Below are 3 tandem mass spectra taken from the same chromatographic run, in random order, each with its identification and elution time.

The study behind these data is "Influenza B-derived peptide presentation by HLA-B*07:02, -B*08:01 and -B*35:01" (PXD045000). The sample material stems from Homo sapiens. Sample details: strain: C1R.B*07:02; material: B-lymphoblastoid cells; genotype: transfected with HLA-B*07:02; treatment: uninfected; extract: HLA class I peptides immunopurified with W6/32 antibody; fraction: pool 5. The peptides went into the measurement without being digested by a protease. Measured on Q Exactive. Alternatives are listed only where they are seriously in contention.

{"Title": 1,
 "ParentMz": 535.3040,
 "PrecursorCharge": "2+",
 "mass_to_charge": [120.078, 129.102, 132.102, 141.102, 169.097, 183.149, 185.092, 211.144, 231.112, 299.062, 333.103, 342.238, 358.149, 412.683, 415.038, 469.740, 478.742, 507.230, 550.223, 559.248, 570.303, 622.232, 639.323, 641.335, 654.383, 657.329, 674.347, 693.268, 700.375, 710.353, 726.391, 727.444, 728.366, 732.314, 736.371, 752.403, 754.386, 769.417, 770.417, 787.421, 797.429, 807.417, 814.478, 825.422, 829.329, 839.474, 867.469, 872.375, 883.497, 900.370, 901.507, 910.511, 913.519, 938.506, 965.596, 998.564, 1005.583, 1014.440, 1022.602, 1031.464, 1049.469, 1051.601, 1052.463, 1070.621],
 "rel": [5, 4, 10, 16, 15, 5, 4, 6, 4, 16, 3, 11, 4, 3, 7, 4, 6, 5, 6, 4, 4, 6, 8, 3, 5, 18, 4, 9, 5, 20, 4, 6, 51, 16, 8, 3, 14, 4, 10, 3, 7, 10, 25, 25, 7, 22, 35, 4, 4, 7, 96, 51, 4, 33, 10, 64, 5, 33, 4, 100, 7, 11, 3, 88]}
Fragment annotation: 132.102 -> y1 +L | 342.238 -> y3 +PL | 727.444 -> y7 | 814.478 -> y8 +S | 901.507 -> y9 +S | 998.564 -> y10 +P | 169.097 -> b2 +AP | 570.303 -> b6 | 641.335 -> b7 +A | 728.366 -> b8 +S | 825.422 -> b9 +P | 938.506 -> b10 +L | 883.497 -> y9-H2O | 710.353 -> b8-H2O | 807.417 -> b9-H2O | 141.102 -> a2 | 700.375 -> a8 | 797.429 -> a9 | 910.511 -> a10
Best hit: APSSARASPLL - 99%
Recorded at 32.5 min

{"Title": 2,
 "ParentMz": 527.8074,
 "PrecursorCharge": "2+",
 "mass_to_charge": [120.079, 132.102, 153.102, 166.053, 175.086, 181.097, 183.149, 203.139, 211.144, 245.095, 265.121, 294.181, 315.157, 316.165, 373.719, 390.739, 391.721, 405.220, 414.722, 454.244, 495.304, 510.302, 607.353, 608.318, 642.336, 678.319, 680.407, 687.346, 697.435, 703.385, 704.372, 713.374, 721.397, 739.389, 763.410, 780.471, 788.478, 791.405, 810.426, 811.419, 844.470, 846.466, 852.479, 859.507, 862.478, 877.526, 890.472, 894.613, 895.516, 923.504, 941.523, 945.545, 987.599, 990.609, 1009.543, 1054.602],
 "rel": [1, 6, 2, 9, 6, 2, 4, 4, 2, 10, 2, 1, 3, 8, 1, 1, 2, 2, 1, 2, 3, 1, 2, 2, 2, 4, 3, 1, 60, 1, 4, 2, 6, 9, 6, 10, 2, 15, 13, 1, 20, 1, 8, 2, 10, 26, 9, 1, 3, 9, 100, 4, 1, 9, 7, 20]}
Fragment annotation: 132.102 -> y1 +L | 203.139 -> y2 +A | 697.435 -> y6 | 844.470 -> y7 +M[Oxidation] | 941.523 -> y8 +P | 211.144 -> b2 +LP | 852.479 -> b7 | 923.504 -> b8 +A | 680.407 -> y6-NH3 | 780.471 -> y7-CH4SO | 877.526 -> y8-CH4SO | 294.181 -> b3-CH4SO | 788.478 -> b7-CH4SO | 183.149 -> a2 | 895.516 -> a8 | 1054.602 -> precursor | 245.095 -> internal PM[Oxidation] | 495.304 -> internal PRLQ | 739.389 -> internal PM[Oxidation]PRLQ
Best hit: LPM[Oxidation]PRLQAL - 99%
Recorded at 45.3 min

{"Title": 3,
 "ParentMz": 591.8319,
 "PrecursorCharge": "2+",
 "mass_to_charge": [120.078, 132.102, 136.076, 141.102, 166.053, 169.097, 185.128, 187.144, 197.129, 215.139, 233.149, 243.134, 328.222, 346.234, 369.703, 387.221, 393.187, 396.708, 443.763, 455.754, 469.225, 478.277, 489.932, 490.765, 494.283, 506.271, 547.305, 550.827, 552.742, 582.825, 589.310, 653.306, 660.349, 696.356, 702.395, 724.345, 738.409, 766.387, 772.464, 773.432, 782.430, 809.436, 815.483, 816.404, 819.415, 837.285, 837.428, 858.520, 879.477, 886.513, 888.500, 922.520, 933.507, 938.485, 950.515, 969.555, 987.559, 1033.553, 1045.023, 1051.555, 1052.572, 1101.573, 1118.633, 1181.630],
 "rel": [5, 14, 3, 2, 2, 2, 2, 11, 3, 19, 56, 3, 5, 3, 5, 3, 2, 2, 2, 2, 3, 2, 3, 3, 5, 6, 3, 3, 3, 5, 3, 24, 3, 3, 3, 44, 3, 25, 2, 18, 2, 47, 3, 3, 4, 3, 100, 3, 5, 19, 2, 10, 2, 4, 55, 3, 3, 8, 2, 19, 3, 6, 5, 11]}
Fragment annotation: 132.102 -> y1 +L | 233.149 -> y2 +T | 346.234 -> y3 +L | 169.097 -> b2 +AP | 393.187 -> b4 +SH | 506.271 -> b5 +L | 653.306 -> b6 +M[Oxidation] | 724.345 -> b7 +A | 837.428 -> b8 +L | 950.515 -> b9 +L | 1051.555 -> b10 +T | 215.139 -> y2-H2O | 328.222 -> y3-H2O | 772.464 -> y7-H2O | 547.305 -> y10-H2O²⁺ | 589.310 -> b6-CH4SO | 660.349 -> b7-CH4SO | 773.432 -> b8-CH4SO | 819.415 -> b8-H2O | 886.513 -> b9-CH4SO | 987.559 -> b10-CH4SO | 1033.553 -> b10-H2O | 141.102 -> a2 | 478.277 -> a5 | 809.436 -> a8 | 922.520 -> a9 | 582.825 -> precursor-H2O²⁺ | 185.128 -> internal AL | 469.225 -> internal HLM[Oxidation]A
Best hit: APSHLM[Oxidation]ALLTL - 99%
Recorded at 56.9 min